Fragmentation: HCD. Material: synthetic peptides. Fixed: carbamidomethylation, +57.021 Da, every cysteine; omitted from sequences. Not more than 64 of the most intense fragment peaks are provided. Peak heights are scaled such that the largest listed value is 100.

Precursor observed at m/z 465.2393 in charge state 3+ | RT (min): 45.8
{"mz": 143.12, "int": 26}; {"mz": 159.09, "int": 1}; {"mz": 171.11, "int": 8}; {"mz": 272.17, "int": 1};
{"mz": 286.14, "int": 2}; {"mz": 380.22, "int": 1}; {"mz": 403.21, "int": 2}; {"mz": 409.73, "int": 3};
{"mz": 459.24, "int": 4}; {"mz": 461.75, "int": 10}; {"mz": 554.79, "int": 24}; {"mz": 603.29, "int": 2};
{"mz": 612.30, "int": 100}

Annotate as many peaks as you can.
m/z 272.17: y2+ +PR
m/z 403.21: y3+ +M
m/z 380.22: y6++ +RSL
m/z 461.75: y7++ +Y
m/z 554.79: y8++ +W
m/z 612.30: y9++ +D
m/z 171.11: b2+ +GL
m/z 286.14: b3+ +D
m/z 143.12: a2+
m/z 459.24: p-H2O+++
m/z 159.09: Imm-W

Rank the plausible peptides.
GLDWYRSLMPR
Certainty: 0.99

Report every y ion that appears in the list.
y2, y3, y6, y7, y8 and y9.

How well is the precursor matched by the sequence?
With a calculated m/z of 465.2397, the error comes to -0.8 ppm.

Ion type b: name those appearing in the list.
b2 and b3.